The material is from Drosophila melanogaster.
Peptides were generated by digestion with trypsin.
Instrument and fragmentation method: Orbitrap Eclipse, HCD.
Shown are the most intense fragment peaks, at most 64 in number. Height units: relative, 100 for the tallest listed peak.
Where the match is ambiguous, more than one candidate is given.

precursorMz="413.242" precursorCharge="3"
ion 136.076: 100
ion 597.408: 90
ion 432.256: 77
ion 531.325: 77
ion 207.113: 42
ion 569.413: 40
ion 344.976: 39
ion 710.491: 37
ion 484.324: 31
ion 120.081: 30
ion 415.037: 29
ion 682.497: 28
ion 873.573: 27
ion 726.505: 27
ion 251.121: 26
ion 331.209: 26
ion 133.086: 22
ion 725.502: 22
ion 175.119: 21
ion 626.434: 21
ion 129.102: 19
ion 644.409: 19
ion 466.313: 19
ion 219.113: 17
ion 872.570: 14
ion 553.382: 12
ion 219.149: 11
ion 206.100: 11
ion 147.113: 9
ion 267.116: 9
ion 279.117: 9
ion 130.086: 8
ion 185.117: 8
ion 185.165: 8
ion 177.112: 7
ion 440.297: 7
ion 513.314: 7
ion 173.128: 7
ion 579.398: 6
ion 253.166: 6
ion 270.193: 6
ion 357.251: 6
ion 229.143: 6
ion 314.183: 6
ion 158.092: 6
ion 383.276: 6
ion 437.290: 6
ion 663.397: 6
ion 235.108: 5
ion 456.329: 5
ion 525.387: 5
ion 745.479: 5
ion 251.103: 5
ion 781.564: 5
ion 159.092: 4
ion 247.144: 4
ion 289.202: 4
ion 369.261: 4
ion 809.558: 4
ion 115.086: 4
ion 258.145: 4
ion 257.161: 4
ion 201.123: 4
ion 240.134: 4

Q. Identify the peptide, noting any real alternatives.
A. AYMFVLRPIK
Est. probability: 0.99

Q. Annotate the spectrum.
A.
- 147.11: y1
- 357.25: y3
- 626.43: y5
- 725.50: y6
- 872.57: y7
- 235.11: b2
- 129.10: y1-H2O
- 130.09: y1-NH3
- 207.11: a2
- 369.26: internal-VLR
- 466.31: internal-VLRP
- 120.08: Imm-F
- 136.08: Imm-Y

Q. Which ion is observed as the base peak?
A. The ion observed at m/z 136.076 is Imm-Y. It represents the immonium ion of tyrosine.

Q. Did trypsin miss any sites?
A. No missed sites.

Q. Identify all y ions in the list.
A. y1, y3, y5, y6 and y7.

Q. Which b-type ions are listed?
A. b2.